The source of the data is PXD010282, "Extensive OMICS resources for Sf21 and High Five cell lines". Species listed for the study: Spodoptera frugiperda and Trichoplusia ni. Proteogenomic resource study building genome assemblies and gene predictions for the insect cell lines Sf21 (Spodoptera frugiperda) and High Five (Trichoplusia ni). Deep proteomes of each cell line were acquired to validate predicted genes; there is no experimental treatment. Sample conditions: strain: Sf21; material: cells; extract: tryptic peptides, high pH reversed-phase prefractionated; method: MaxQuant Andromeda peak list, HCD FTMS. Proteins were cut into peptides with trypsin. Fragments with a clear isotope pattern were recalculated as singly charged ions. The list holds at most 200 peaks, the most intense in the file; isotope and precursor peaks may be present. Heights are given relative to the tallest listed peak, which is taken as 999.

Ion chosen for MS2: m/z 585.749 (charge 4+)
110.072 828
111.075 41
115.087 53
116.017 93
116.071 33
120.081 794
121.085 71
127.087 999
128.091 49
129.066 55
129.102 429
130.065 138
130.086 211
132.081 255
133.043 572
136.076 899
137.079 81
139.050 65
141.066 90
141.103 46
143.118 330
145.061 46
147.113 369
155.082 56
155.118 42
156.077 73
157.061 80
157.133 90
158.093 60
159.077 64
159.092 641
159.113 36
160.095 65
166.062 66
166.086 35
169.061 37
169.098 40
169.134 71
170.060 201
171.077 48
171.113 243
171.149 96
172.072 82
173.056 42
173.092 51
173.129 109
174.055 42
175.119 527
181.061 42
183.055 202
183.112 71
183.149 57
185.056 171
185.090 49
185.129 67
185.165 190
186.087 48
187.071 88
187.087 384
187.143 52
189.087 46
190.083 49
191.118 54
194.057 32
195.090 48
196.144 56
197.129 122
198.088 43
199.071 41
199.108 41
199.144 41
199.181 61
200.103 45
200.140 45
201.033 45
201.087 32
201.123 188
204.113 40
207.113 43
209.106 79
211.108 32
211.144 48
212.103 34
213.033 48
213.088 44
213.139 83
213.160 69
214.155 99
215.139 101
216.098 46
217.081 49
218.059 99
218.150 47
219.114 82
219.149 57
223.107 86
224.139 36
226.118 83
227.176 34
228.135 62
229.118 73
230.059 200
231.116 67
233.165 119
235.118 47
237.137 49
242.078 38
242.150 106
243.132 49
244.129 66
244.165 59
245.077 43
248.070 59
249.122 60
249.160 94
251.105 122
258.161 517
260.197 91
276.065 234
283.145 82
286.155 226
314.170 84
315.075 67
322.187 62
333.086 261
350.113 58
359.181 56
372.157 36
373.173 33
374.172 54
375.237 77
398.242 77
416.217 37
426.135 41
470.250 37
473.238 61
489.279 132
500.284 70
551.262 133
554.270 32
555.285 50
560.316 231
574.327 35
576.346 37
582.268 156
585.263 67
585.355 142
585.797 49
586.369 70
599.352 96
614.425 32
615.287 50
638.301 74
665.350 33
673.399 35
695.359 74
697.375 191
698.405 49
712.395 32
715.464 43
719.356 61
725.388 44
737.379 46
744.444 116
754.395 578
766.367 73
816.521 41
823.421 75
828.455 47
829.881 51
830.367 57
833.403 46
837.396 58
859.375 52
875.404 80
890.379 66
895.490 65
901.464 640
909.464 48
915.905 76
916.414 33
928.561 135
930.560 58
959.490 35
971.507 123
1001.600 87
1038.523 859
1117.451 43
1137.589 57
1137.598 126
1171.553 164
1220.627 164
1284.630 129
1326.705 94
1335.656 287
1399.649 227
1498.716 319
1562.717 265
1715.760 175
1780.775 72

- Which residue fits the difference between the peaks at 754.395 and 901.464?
  That is a gap of 147.069, so it matches phenylalanine (F) (residue mass 147.068).

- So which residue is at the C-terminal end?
  R, that is, arginine.

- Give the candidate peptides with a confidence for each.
  VWC[Carbamidomethyl]DGC[Carbamidomethyl]YDM[Oxidation]VHFGHANSLR (firm)

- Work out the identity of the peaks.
  175.119,y1
375.237,y3
489.279,y4
560.316,y5
697.375,y6
754.395,y7
901.464,y8
1038.523,y9
1137.598,y10
1284.630,y11
1399.649,y12
1562.717,y13
890.379,y15++
286.155,b2
158.093,y1-NH3
1220.627,y11-CH4SO
1335.656,y12-CH4SO
1498.716,y13-CH4SO
258.161,a2
145.061,int(DG-CO)
173.056,int(DG)
173.129,int(SL-CO)
183.112,int(SL-H2O)
186.087,int(AN)
201.123,int(SL)
218.059,int(GC[Carbamidomethyl])
237.137,int(VH)
248.070,int(C[Carbamidomethyl]D-CO)
276.065,int(C[Carbamidomethyl]D)
333.086,int(C[Carbamidomethyl]DG)
426.135,int(YDM[Oxidation])
110.072,imm. H
120.081,imm. F
133.043,imm. C(cam)
136.076,imm. Y
159.092,imm. W
111.075,imm. H M+1
121.085,imm. F M+1
137.079,imm. Y M+1
160.095,imm. W M+1

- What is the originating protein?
  ethanolamine-phosphate cytidylyltransferase (LOC126910649, A0A2H1V870, Spodoptera frugiperda), residues 13 to 31 (not unique: other genes encoding it, 1).

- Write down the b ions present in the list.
  b2.